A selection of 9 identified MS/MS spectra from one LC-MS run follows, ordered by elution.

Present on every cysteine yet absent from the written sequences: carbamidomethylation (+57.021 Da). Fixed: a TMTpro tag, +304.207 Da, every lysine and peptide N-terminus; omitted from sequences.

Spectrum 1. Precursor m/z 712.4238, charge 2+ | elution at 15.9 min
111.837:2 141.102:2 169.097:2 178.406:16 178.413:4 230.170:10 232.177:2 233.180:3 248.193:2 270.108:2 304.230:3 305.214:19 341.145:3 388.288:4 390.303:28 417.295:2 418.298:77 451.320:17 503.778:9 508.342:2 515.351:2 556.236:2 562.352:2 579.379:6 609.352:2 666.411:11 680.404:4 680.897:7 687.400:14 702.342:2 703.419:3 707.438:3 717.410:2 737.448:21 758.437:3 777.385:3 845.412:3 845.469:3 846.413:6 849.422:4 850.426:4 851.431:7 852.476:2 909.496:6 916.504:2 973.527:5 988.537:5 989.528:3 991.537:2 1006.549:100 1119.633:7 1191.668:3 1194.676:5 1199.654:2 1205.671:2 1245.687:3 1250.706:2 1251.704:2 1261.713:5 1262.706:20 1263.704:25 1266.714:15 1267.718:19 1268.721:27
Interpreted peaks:
mz,ion
451.320,y1 +K
579.379,y2 +Q
666.411,y3 +S
737.448,y4 +A
852.476,y5 +D
909.496,y6 +G
1006.549,y7 +P
503.778,y7++
418.298,b1 +L
515.351,b2 +P
687.400,b4 +GD
758.437,b5 +A
845.469,b6 +S
973.527,b7 +Q
562.352,y2-NH3
988.537,y7-H2O
989.528,y7-NH3
390.303,a1
703.419,precursor-H2O++
270.108,internal PGD
341.145,internal PGDA
556.236,internal PGDASQ
305.214,whole tag
Assignment: LPGDASQK - very strong

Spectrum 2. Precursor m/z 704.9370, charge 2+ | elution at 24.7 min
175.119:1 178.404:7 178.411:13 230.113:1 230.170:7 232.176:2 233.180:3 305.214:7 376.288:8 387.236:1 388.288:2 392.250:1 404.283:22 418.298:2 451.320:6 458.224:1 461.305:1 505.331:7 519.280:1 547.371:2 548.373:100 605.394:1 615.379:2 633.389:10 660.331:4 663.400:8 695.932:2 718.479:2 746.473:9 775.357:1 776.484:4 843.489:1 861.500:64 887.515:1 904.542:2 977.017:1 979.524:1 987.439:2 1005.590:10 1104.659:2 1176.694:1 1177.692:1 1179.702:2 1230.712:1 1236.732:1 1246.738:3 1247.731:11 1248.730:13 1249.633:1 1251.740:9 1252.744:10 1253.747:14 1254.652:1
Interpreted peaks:
mz,ion
451.320,y1 +K
548.373,y2 +P
663.400,y3 +D
776.484,y4 +L
904.542,y5 +Q
1005.590,y6 +T
404.283,b1 +V
505.331,b2 +T
633.389,b3 +Q
746.473,b4 +L
861.500,b5 +D
887.515,y5-NH3
615.379,b3-H2O
843.489,b5-H2O
376.288,a1
605.394,a3
718.479,a4
695.932,precursor-H2O++
230.113,internal TQ
458.224,internal TQLD
305.214,whole tag
Assignment: VTQLDPK - very strong

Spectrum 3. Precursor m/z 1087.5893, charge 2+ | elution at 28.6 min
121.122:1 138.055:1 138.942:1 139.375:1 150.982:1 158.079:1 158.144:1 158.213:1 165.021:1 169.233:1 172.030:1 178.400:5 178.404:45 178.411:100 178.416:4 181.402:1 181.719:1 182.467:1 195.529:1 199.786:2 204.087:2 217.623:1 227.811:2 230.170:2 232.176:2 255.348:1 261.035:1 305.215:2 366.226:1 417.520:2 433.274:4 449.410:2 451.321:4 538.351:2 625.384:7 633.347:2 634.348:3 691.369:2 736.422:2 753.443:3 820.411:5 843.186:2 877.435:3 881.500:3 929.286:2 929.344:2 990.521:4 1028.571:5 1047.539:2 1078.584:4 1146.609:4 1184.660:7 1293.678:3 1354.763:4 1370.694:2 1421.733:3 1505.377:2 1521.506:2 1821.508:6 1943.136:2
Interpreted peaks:
mz,ion
451.321,y1 +K
538.351,y2 +S
625.384,y3 +S
753.443,y4 +Q
881.500,y5 +Q
1028.571,y6 +F
1184.660,y8 +GV
1354.763,y10 +GI
433.274,b1 +Q
634.348,b3 +SN
691.369,b4 +G
820.411,b5 +E
877.435,b6 +G
990.521,b7 +I
1047.539,b8 +G
1146.609,b9 +V
1293.678,b10 +F
1421.733,b11 +Q
736.422,y4-NH3
1078.584,precursor-H2O++
305.215,whole tag
Assignment: QSNGEGIGVFQQSSK - very strong

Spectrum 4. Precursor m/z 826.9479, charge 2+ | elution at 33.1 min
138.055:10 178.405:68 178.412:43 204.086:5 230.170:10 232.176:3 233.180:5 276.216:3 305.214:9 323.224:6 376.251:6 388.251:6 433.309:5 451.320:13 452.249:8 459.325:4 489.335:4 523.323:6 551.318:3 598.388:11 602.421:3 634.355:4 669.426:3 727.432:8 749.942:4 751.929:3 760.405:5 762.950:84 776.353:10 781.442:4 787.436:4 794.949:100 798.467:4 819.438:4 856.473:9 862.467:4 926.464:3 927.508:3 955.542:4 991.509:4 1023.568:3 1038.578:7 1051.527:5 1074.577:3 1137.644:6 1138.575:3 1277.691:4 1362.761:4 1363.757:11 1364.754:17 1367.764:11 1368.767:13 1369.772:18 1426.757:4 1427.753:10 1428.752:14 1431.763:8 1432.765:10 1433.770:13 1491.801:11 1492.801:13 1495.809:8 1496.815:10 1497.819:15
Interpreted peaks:
mz,ion
451.320,y1 +K
598.388,y2 +F
727.432,y3 +E
856.473,y4 +E
955.542,y5 +V
452.249,b1 +M(ox)
551.318,b2 +V
926.464,b5 +M(ox)VE
433.309,y1-H2O
1038.578,y6-CH4SO
1137.644,y7-CH4SO
634.355,b3-CH4SO
862.467,b5-CH4SO
991.509,b6-CH4SO
1138.575,b7-CH4SO
523.323,a2
794.949,precursor-CH4SO++
305.214,whole tag
Assignment: M(ox)VM(ox)VEEFK - strong

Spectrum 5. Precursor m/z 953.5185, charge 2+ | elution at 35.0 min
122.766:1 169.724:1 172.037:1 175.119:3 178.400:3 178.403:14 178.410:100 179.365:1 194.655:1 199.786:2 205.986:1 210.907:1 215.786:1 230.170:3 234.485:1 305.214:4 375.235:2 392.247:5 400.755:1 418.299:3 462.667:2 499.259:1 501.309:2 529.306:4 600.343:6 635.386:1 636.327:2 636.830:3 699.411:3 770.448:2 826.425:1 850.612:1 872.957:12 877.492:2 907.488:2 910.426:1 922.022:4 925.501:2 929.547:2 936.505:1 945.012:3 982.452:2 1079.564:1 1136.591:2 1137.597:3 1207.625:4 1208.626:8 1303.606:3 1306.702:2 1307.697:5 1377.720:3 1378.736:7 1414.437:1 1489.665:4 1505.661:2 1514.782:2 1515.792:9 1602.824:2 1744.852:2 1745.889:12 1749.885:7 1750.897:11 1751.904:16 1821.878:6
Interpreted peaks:
mz,ion
175.119,y1 +R
375.235,y3 +IS
635.386,y5 +FI
877.492,y7 +NQ
1136.591,y9 +CV
1207.625,y10 +A
1306.702,y11 +V
1377.720,y12 +A
1514.782,y13 +H
392.247,b1 +S
529.306,b2 +H
600.343,b3 +A
699.411,b4 +V
770.448,b5 +A
636.327,b9++
501.309,a2
945.012,precursor-NH3++
305.214,whole tag
636.830,b9++ M+1
1137.597,y9 M+1
Assignment: SHAVACVNQFIISR - strong

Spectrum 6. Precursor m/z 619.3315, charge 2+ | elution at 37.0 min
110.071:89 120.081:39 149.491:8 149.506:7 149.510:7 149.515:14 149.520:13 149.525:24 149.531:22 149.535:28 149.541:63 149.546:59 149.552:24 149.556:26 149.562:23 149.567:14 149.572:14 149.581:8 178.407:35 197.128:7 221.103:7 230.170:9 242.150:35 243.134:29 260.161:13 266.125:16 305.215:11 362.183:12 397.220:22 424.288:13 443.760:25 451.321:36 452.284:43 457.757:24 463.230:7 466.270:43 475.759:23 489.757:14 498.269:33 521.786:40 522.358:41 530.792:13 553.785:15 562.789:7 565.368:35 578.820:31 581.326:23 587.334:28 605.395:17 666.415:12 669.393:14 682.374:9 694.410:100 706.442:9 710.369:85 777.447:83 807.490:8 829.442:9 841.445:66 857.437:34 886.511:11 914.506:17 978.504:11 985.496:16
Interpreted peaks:
mz,ion
260.161,y2 +QL
397.220,y3 +H
452.284,b1 +F
565.368,b2 +L
694.410,b3 +E
841.445,b4 +M(ox)
978.504,b5 +H
489.757,b5++
553.785,b6++ +Q
242.150,y2-H2O
243.134,y2-NH3
777.447,b4-CH4SO
914.506,b5-CH4SO
424.288,a1
666.415,a3
587.334,precursor-CH4SO++
110.071,imm. H
120.081,imm. F
305.215,whole tag
Assignment: FLEM(ox)HQL - very strong
Probable co-eluting peptide: FEEFQTTM(ox)AK/3 at m/z 619.33, with y1 451.321, y2 522.358, b2 581.326, y3 669.393, b3 710.369, b4 857.437, b5 985.496

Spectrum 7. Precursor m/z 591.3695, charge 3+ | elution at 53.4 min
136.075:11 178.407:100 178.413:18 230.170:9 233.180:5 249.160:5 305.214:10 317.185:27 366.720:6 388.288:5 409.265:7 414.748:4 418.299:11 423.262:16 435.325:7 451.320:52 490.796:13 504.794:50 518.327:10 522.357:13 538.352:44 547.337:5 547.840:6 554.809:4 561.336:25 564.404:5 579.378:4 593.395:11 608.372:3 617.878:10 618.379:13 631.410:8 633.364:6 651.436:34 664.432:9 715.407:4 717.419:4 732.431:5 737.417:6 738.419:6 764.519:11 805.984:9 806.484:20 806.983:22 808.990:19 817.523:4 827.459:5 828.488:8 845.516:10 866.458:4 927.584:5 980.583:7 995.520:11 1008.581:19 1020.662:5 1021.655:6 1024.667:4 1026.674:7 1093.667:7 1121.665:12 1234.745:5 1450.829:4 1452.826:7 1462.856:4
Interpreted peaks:
mz,ion
451.320,y1 +K
538.352,y2 +S
651.436,y3 +L
764.519,y4 +I
927.584,y5 +Y
633.364,b3 +RGD
317.185,b3++
732.431,b4 +V
366.720,b4++
845.516,b5 +I
423.262,b5++
1008.581,b6 +Y
504.794,b6++
1121.665,b7 +I
561.336,b7++
1234.745,b8 +L
617.878,b8++
715.407,b4-NH3
828.488,b5-NH3
414.748,b5-NH3++
817.523,a5
980.583,a6
1093.667,a7
136.075,imm. Y
305.214,whole tag
618.379,b8++ M+1
Assignment: RGDVIYILSK - very strong

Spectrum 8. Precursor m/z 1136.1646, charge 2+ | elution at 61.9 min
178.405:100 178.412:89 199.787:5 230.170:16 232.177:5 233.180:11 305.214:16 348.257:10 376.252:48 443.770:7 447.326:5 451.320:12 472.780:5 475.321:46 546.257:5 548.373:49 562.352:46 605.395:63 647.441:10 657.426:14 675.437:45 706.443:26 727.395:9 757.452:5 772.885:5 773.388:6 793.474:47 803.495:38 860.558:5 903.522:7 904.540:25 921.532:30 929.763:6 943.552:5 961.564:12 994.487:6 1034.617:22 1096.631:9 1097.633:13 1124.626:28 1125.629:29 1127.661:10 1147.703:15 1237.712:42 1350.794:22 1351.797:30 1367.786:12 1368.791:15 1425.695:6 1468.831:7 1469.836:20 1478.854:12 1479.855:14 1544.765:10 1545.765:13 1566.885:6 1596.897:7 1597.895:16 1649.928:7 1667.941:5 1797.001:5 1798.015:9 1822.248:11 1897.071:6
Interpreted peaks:
mz,ion
451.320,y1 +K
548.373,y2 +P
605.395,y3 +G
706.443,y4 +T
793.474,y5 +S
921.532,y6 +Q
1034.617,y7 +I
1147.703,y8 +L
1367.786,y10 +GY
1468.831,y11 +T
1596.897,y12 +Q
1797.001,y14 +SI
376.252,b1 +A
475.321,b2 +V
562.352,b3 +S
675.437,b4 +I
803.495,b5 +Q
904.540,b6 +T
961.564,b7 +G
1124.626,b8 +Y
1237.712,b9 +L
1350.794,b10 +I
1478.854,b11 +Q
903.522,y6-H2O
657.426,b4-H2O
943.552,b7-H2O
348.257,a1
447.326,a2
647.441,a4
1096.631,a8
1127.661,precursor-NH3++
305.214,whole tag
1125.629,b8 M+1
1351.797,b10 M+1
1368.791,y10 M+1
1479.855,b11 M+1
1798.015,y14 M+1
Assignment: AVSIQTGYLIQSTGPK - very strong

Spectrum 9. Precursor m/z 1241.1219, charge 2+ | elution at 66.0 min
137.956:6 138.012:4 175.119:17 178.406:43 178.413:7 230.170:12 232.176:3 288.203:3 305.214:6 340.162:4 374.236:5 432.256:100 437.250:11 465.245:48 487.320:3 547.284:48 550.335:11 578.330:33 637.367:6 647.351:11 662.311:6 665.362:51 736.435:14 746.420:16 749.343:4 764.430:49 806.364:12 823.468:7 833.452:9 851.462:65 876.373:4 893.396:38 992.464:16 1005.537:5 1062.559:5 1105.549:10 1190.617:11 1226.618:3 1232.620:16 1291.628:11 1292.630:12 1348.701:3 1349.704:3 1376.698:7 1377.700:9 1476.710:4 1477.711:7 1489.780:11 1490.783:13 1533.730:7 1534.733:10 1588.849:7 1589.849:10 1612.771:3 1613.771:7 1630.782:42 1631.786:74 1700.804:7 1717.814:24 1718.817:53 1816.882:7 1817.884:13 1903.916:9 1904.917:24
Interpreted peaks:
mz,ion
175.119,y1 +R
288.203,y2 +L
432.256,y4 +GS
547.284,y5 +D
662.311,y6 +D
749.343,y7 +S
806.364,y8 +G
893.396,y9 +S
992.464,y10 +V
1105.549,y11 +L
1291.628,y12 +W
1476.710,y14 +GQ
1533.730,y15 +G
1630.782,y16 +P
1717.814,y17 +S
1816.882,y18 +V
1903.916,y19 +S
465.245,b1 +C
578.330,b2 +L
665.362,b3 +S
764.430,b4 +V
851.462,b5 +S
1005.537,b7 +PG
1062.559,b8 +G
1190.617,b9 +Q
1376.698,b10 +W
1489.780,b11 +L
1588.849,b12 +V
876.373,y9-NH3
1612.771,y16-H2O
647.351,b3-H2O
746.420,b4-H2O
833.452,b5-H2O
437.250,a1
550.335,a2
637.367,a3
736.435,a4
823.468,a5
1348.701,a10
1232.620,precursor-NH3++
340.162,internal PGGQ
305.214,whole tag
1292.630,y12 M+1
1349.704,a10 M+1
1377.700,b10 M+1
1477.711,y14 M+1
1490.783,b11 M+1
1534.733,y15 M+1
1589.849,b12 M+1
1631.786,y16 M+1
1817.884,y18 M+1
Assignment: CLSVSPGGQWLVSGSDDGSLR - very strong

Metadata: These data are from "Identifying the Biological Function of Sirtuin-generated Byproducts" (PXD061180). The sample material stems from Homo sapiens. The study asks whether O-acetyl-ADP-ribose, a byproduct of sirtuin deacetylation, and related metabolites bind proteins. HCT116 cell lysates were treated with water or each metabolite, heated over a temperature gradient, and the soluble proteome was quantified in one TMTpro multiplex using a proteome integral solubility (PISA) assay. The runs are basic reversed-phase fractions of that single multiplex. Sample conditions: strain: HCT116; material: cell lysate; extract: soluble fraction after 48-58 °C heat gradient; multiplexed treatments: water control, O-acetyl-ADP-ribose, ADP-ribose, nicotinamide, NAD, AMP (1 mM each). Protein cleavage by trypsin. The mass spectrometer used was Orbitrap Fusion Lumos, with HCD as the fragmentation method.